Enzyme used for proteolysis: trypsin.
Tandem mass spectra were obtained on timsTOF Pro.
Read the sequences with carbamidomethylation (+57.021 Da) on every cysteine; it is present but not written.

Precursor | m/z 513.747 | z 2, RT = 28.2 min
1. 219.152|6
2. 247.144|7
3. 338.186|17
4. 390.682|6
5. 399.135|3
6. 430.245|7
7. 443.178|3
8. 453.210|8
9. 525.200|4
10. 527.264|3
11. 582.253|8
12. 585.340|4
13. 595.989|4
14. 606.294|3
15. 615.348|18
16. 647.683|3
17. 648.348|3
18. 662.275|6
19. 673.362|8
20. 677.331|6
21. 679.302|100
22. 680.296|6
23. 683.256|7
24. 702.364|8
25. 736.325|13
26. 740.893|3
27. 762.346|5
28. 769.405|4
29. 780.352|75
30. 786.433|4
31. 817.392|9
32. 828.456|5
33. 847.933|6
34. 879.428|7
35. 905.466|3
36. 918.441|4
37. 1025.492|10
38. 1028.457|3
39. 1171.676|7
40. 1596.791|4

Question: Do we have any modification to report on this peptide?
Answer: No, none.

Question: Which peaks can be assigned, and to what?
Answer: 219.15 a(2); 247.14 b(2); 338.19 y(2); 390.68 y(6)²⁺; 443.18 internal-TPED; 453.21 y(3); 582.25 y(4); 662.28 y(5)-NH3; 679.30 y(5); 762.35 y(6)-H2O; 780.35 y(6); 879.43 y(7)

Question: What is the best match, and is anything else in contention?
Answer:
#1 FVTPEDYR, 99%

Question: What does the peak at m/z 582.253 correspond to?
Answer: Identity of m/z 582.253: y(4) - the last 4 residues (EDYR), charge 1+.

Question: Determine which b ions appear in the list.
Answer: b2.